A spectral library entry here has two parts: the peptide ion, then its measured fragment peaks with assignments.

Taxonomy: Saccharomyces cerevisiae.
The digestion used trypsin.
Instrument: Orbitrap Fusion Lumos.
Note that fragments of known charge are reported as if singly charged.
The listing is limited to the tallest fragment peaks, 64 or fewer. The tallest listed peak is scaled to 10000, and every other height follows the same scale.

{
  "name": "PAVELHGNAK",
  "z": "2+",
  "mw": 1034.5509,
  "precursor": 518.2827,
  "peaks": [[218.15,709,"y_2+"],[229.12,309,"int(VE)"],[230.11,196],[239.10,277],[240.17,236,"a_3+"],[251.15,276,"int(LH)"],[268.17,1836,"b_3+"],[297.15,179],[299.06,2274],[300.15,334,"int(AVE)"],[302.13,194],[320.18,201,"y_6++"],[332.19,686,"y_3+"],[344.98,420],[359.03,276],[369.21,392,"a_4+"],[375.70,306,"y_7-H2O++"],[380.17,368,"int(HGNA)"],[380.19,271,"int(ELH)"],[384.70,283,"y_7++"],[389.21,2786,"y_4+"],[397.21,1515,"b_4+"],[409.71,699,"b_8++"],[415.04,424],[434.24,1306,"y_8++"],[445.23,539,"b_9++"],[469.76,1478,"y_9++"],[482.30,433,"a_5+"],[490.19,170],[493.25,354],[508.26,405],[509.24,428,"y_5-NH3+"],[509.28,723,"parent-H2O++"],[509.77,673,"parent-NH3++"],[510.29,471,"b_5+"],[522.30,267],[526.27,4143,"y_5+"],[550.30,428],[551.26,275],[578.35,196],[604.32,259],[619.36,304,"a_6+"],[639.36,3123,"y_6+"],[647.35,525,"b_6+"],[650.33,331],[693.37,262],[704.37,270,"b_7+"],[721.36,923],[735.35,239],[739.37,243],[750.39,925,"y_7-H2O+"],[751.38,304,"y_7-NH3+"],[768.40,5503,"y_7+"],[792.41,692],[818.42,683,"b_8+"],[849.46,492,"y_8-H2O+"],[850.44,480,"y_8-NH3+"],[867.47,7544,"y_8+"],[889.46,601,"b_9+"],[907.47,262],[920.50,399,"y_9-H2O+"],[938.51,5898,"y_9+"],[1035.56,10000,"parent+"],[2005.23,399]]
}
Probability correct: 99%

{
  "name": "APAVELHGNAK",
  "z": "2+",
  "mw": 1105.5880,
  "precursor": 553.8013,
  "peaks": [[212.07,1048],[212.10,1693],[218.15,1288,"y_2+"],[240.13,3274,"b_3+"],[272.17,1390],[274.19,1119],[285.10,1499],[285.66,1034],[290.15,2350],[292.17,1302],[310.18,3827],[311.21,1105],[361.63,1373],[361.66,1122],[379.16,2364],[379.54,1121],[389.22,2468,"y_4+"],[397.21,2021,"int(PAVE)"],[428.20,1131],[458.44,1226],[465.23,1403],[469.76,1384,"y_9++"],[473.81,1136],[474.26,2093],[483.24,1653],[490.28,1195],[518.28,10000,"y_10++"],[526.27,3579,"y_5+"],[536.24,3416],[582.80,1286],[627.36,1298],[639.36,2931,"y_6+"],[656.80,1307],[672.46,1212],[699.30,1179],[714.00,1281],[757.89,2416],[766.41,2047],[768.40,6804,"y_7+"],[786.30,1661],[842.41,2249],[867.47,6185,"y_8+"],[874.40,1139],[938.51,7985,"y_9+"],[1403.75,5698]]
}
Probability correct: 99%

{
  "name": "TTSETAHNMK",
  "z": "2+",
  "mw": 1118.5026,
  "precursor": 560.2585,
  "peaks": [[185.09,762,"b_2-H2O+"],[189.09,535,"int(TS)"],[190.66,441],[203.10,2452,"b_2+"],[217.08,804,"int(SE)"],[233.22,558],[240.13,599],[272.12,1041,"b_3-H2O+"],[275.36,500],[323.67,494],[392.20,1604,"y_3+"],[410.52,600],[459.21,1824,"y_8++"],[460.92,535],[467.26,758],[498.23,626],[509.73,1294,"y_9++"],[529.24,611],[600.29,1620,"y_5+"],[683.33,803,"y_6-H2O+"],[685.26,643],[701.34,3103,"y_6+"],[771.32,656],[794.26,645],[830.39,1838,"y_7+"],[861.47,745],[899.40,1292,"y_8-H2O+"],[900.39,970,"y_8-NH3+"],[917.42,10000,"y_8+"],[1001.72,630],[1003.26,707],[1003.44,795],[1003.59,834],[1118.61,5796]]
}
Probability correct: 99%

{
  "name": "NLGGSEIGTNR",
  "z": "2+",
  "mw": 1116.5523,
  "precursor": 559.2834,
  "peaks": [[183.11,651],[186.12,299],[200.14,4397,"a_2+"],[211.11,257,"b_2-NH3+"],[219.15,187],[226.12,101],[228.13,1294,"b_2+"],[237.12,224],[244.17,460],[260.20,107],[268.13,125,"b_3-NH3+"],[279.13,165],[285.16,219,"b_3+"],[331.20,359],[389.06,133],[430.21,109,"y_4-NH3+"],[447.23,1250,"y_4+"],[478.27,203],[502.26,106,"y_10++"],[533.29,413],[542.26,142],[619.33,159],[659.37,204],[682.33,124],[683.33,253],[689.36,626,"y_6+"],[769.42,256],[776.39,623,"y_7+"],[787.43,109],[833.41,1718,"y_8+"],[870.47,425],[872.42,392,"y_9-H2O+"],[873.41,217,"y_9-NH3+"],[890.43,10000,"y_9+"],[900.42,162],[1003.52,116,"y_10+"],[1013.50,1764],[1082.55,143],[1099.57,934],[1284.69,281],[1447.76,213]]
}
Probability correct: 99%